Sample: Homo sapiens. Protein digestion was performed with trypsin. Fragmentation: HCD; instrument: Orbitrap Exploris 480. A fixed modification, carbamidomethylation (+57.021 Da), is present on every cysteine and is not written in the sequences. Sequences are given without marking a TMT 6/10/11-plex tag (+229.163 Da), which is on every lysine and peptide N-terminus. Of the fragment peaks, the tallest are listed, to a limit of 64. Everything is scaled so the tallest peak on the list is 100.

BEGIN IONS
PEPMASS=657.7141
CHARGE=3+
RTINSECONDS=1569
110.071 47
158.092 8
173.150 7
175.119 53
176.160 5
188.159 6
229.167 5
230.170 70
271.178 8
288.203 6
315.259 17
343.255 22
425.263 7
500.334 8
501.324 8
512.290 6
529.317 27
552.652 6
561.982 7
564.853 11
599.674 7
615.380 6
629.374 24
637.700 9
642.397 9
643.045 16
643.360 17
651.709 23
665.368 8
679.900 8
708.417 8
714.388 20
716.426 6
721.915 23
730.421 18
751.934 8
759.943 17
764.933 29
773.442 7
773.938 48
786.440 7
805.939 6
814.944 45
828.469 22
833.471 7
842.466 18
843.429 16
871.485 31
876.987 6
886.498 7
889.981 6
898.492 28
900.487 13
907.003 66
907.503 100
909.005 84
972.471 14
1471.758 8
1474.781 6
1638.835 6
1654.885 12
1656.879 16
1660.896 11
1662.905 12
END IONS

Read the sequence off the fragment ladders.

From precursor m/z 657.7141 and charge 3+, the neutral mass comes to 1970.120 Da.

y series read C-terminus first; origin at water plus a proton (19.018):
y1 175.119: +156.101 = R
y2 288.203: +113.084 = L/I
y3 425.263: +137.060 = H
y4 512.290: +87.027 = S
y6 714.388: +202.098 = possibly T + T
y7 843.429: +129.041 = E
y8 972.471: +129.042 = E
Delta mass, final y ion to intact peptide (MH+): 998.66 = unidentified residues

b fragments, read from the N-terminus, starting with one proton (1.007):
b1 343.255: +342.248 = L/I with the terminal +229.16
b 529.317: +186.062 = a gap that may be W, or A + D, or E + G (this step gives no order)
b 642.397: +113.080 = L/I

Given the precursor mass, the b ion at 642.397 and the y ion at 972.471 break bonds that are 357.27 apart: K(+229.16)

Putting the steps together: L{186.062}LKEE{202.098}SHLR. This is not a full sequence. L stands for leucine or isoleucine, which have the same mass.

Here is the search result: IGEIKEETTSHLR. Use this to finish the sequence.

The gap of 186.062 is GE, calculated 186.064.
The gap of 202.098 is TT, calculated 202.095.
Its calculated mass is 1970.120 Da, and the precursor gives 1970.120.

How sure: 99%
Matched peaks: y1 +R at 175.12; y2 +L at 288.20; y3 +H at 425.26; y4 +S at 512.29; y6 +TT at 714.39; y7 +E at 843.43; y8 +E at 972.47; y9++ +K at 665.37; y10++ +I at 721.92; y11++ +E at 786.44; y12++ +G at 814.94; b1 +I at 343.26; b3 +GE at 529.32; b4 +I at 642.40; b5++ +K at 500.33; b6++ +E at 564.85; b7++ +E at 629.37; b8++ +T at 679.90; b9++ +T at 730.42; b10++ +S at 773.94; b11++ +H at 842.47; y1-NH3 at 158.09; y2-NH3 at 271.18; y12-H2O++ at 805.94; b10-H2O++ at 764.93; b11-H2O++ at 833.47; a1 at 315.26; a3 at 501.32; p-H2O+++ at 651.71; immonium H at 110.07; whole tag at 230.17